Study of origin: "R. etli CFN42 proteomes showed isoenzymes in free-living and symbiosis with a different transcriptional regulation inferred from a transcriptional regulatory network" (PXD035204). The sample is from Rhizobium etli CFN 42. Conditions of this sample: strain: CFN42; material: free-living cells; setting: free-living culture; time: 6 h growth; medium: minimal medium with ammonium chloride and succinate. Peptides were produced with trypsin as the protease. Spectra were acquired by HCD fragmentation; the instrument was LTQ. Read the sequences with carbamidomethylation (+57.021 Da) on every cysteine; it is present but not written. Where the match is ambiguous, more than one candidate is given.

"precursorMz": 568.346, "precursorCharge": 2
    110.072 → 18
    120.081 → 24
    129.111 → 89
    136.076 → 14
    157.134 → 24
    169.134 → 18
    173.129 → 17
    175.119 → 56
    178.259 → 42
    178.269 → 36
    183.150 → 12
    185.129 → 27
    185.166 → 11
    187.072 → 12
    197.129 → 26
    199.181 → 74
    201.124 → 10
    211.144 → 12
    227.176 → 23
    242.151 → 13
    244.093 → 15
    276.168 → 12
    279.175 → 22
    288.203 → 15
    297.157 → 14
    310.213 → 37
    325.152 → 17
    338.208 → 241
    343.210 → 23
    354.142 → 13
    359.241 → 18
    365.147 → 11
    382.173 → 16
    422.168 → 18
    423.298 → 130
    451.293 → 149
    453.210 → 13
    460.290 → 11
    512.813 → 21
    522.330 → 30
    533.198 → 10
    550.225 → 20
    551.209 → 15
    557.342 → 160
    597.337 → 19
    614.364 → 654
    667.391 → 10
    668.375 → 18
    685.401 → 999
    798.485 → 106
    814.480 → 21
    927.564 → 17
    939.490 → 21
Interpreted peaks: y1 +R 175.119; y2 +L 288.203; y3 +A 359.241; y4 +T 460.290; y5 +P 557.342; y5^2+ 279.175; y6 +G 614.364; y7 +A 685.401; y8 +I 798.485; b3 +(pyro)-QIL 338.208; b4 +I 451.293; b5 +A 522.330; y6-17 597.337; y7-18 667.391; y7-17 668.375; a2 197.129; a3 310.213; a4 423.298; IA-28 internal 157.134; IA internal 185.129; IL-28 internal 199.181; IL internal 227.176; IAG internal 242.151
Possible identities:
- (pyro)-QILIAGPTALR (high)
Chemical formula: C52H90N14O14
Calculated mass: 1134.6761 Da
Intensity explained: 83%
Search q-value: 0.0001
Taxon: Rhizobium etli
Stretches of unproven order: Q1-L3